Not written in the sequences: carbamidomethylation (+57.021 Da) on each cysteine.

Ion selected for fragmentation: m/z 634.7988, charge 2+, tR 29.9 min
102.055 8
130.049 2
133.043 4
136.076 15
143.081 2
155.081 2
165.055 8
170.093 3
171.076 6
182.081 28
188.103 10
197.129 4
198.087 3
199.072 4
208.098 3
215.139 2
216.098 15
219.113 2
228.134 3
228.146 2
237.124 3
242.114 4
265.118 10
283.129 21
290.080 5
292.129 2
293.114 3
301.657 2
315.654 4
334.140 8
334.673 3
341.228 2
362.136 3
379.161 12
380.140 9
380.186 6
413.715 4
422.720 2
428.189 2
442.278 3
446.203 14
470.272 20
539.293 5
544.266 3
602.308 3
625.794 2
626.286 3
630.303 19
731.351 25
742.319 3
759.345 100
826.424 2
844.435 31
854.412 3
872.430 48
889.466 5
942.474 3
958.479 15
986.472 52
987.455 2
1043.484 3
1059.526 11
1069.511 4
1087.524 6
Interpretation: ARLECEINTY (99%)
PTMs: only the fixed ones | Molecular formula: C53H85N15O19S | Precursor error: -2.9 ppm | Intensity explained: 80% | Bond coverage: 8 of 9 | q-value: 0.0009 | Neutral mass: 1267.583 Da
Labelled peaks:
759.345 → b6
986.472 → b8
872.430 → b7
844.435 → a7
182.081 → y1
731.351 → a6
283.129 → y2
470.272 → b4
630.303 → b5
216.098 → internal NT
136.076 → Imm-Y
958.479 → a8
379.161 → y3-H2O
1059.526 → a9
188.103 → internal NT-CO
265.118 → y2-H2O
102.055 → Imm-E
1087.524 → b9
290.080 → internal EC
315.654 → b5 2+
1069.511 → b9-H2O
133.043 → Imm-C(cam)
602.308 → a5
198.087 → internal NT-H2O
544.266 → b9 2+
854.412 → b7-H2O
626.286 → p-NH3 2+
228.134 → internal IN
742.319 → b6-NH3
442.278 → a4
228.146 → b2
341.228 → b3
625.794 → p-H2O 2+

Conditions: The sample material stems from Homo sapiens. Conditions of this sample: strain: HEK293T; material: cells, anti-FLAG immunoprecipitate (DVL3 gel band); genotype: FLAG-DVL3 overexpression; treatment: Aurora A co-expression; extract: unenriched digest. Cleavage enzyme: trypsin. Spectra from LTQ Orbitrap Elite, fragmentation method HCD.